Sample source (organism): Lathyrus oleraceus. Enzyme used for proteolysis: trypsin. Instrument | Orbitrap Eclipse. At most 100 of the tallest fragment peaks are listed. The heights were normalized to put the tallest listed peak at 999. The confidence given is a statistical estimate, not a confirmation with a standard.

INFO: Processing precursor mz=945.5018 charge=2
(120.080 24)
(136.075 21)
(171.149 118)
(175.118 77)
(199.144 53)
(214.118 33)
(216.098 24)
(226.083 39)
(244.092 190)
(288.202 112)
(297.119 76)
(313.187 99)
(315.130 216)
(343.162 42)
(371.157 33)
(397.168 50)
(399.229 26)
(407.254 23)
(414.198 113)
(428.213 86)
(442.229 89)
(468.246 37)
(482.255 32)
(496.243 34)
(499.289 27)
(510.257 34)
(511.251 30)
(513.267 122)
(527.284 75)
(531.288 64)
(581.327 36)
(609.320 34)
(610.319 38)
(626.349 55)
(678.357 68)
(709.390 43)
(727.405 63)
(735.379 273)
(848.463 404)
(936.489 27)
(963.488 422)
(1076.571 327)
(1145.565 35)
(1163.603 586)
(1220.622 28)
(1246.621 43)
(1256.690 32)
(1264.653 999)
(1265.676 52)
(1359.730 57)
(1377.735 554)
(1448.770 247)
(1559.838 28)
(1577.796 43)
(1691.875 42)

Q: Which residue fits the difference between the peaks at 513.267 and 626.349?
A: The peaks are 113.082 apart, matching leucine or isoleucine (L/I) with residue mass 113.084.

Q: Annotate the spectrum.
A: 175.12 [y1 +R], 288.20 [y2 +I], 531.29 [y4 +NE], 678.36 [y5 +F], 735.38 [y6 +G], 848.46 [y7 +L], 963.49 [y8 +D], 1076.57 [y9 +L], 1163.60 [y10 +S], 1264.65 [y11 +T], 1377.74 [y12 +L], 1448.77 [y13 +A], 199.14 [b2 +VV], 313.19 [b3 +N], 442.23 [b4 +E], 513.27 [b5 +A], 626.35 [b6 +L], 727.41 [b7 +T], 496.24 [b5-NH3], 609.32 [b6-NH3], 709.39 [b7-H2O], 171.15 [a2], 936.49 [parent-H2O(2+)], 214.12 [internal VN], 216.10 [internal NE-CO], 226.08 [internal NE-H2O], 244.09 [internal NE], 297.12 [internal NEA-H2O], 315.13 [internal NEA], 343.16 [internal VNE], 414.20 [internal VNEA], 428.21 [internal NEAL], 120.08 [Imm-F]

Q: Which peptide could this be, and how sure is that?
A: VVNEALTSLDLGFNEIR, probability 0.99

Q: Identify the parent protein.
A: Protein NLRC3 (KIW84_023345, A0A9D4YDX6, Pisum sativum), residues 537 to 553.

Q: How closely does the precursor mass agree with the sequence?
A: The mass error is -0.2 ppm, as the calculated m/z is 945.5020.